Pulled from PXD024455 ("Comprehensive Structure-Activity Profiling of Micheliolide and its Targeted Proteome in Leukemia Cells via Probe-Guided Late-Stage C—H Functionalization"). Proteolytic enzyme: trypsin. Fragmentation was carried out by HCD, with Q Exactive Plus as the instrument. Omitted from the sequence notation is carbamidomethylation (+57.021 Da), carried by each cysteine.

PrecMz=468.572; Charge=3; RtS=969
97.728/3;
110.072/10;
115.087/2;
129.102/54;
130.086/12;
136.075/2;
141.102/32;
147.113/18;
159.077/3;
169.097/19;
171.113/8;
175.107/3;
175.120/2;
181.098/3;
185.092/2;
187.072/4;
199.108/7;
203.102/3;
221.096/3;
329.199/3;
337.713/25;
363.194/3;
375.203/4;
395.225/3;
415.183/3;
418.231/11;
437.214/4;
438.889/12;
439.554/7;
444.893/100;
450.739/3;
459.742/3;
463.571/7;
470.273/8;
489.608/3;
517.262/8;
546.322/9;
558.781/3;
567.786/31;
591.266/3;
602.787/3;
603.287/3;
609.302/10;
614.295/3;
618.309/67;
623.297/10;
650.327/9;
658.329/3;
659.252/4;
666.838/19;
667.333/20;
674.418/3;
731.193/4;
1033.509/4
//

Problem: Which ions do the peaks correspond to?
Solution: 444.893 is y12^3, 618.309 is y11^2, 129.102 is y1-H2O, 141.102 is a2, 567.786 is y10^2, 337.713 is y6^2, 666.838 is y12^2, 169.097 is b2, 147.113 is y1, 130.086 is y1-NH3, 418.231 is y4, 609.302 is y11-H2O^2, 546.322 is y5, 517.262 is y9^2, 171.113 is internal PT-CO, 199.108 is internal PT, 659.252 is internal PTTDED, 1033.509 is y9, 450.739 is y8-H2O^2, 329.199 is y6-NH3^2, 459.742 is y8^2, 395.225 is y7^2, 674.418 is y6, 175.107 is internal TT-CO, 658.329 is y12-NH3^2, 558.781 is y10-H2O^2, 203.102 is internal TT, 415.183 is internal PTTD, 181.098 is internal PT-H2O, 185.092 is internal TT-H2O

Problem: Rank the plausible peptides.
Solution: APTTDEDKKAAEK
Estimated confidence: 99%